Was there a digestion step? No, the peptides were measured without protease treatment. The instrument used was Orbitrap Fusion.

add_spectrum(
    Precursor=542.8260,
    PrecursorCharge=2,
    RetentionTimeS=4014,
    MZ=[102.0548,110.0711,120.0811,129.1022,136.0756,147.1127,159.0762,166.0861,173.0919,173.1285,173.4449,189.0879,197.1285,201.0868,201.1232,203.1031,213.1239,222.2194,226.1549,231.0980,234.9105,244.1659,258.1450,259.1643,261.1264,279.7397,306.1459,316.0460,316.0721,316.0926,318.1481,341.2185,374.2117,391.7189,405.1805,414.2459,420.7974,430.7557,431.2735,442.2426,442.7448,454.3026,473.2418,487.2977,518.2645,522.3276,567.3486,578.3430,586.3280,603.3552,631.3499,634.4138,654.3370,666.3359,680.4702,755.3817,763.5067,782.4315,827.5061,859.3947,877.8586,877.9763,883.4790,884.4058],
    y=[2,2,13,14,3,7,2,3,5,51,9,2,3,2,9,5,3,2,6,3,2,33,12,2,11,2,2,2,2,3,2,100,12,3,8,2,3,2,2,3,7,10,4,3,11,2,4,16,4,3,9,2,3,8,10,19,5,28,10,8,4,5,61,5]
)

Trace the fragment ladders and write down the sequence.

The precursor is at m/z 542.8260, its charge is 2+, and its neutral mass is 1083.637 Da.

y series read C-terminus first; origin at water plus a proton (19.018):
y1 147.1127: +128.0949 = K
y2 244.1659: +97.0532 = P
y3 341.2185: +97.0526 = P
y4 454.3026: +113.0841 = L/I
y6 680.4702: +226.1676 = possibly L/I + L/I
y7 827.5061: +147.0359 = M(+15.99)
Gap from the last y ion to MH+: 257.14 = tentatively E + K, or R + T, order unknown

The b series is read from the N-terminus and starts from a proton (1.007):
b? 258.1450: +257.1377 = tentatively E + K, or R + T, order unknown
b? 405.1805: +147.0355 = M(+15.99)
b? 518.2645: +113.0840 = L/I
b? 631.3499: +113.0854 = L/I

Putting the steps together: <257.1377>M(ox)LLLPPK. This is not a full sequence. I and L are not distinguished.

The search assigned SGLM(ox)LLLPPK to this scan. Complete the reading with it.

SGL weighs 257.138, for the gap of 257.1377.
The peptide's calculated mass is 1083.636 Da.

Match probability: 99%
Annotated peaks:
y1-H2O: 129.1022
y1: 147.1127
y2-H2O: 226.1549
y2: 244.1659
b3: 258.1450
GLM(ox) internal: 318.1481
y3: 341.2185
LM(ox)L internal: 374.2117
b4: 405.1805
y4: 454.3026
LM(ox)LL internal: 487.2977
b5: 518.2645
b6-CH4SO: 567.3486
a6: 603.3552
b6: 631.3499
y6: 680.4702
y7-CH4SO: 763.5067
y7: 827.5061
Likely interfering peptide: SITGFFQRK, 2+, precursor 542.30. Ions: b2 201.1232, y3 431.2735, y4 578.3430, y6 782.4315, y7 883.4790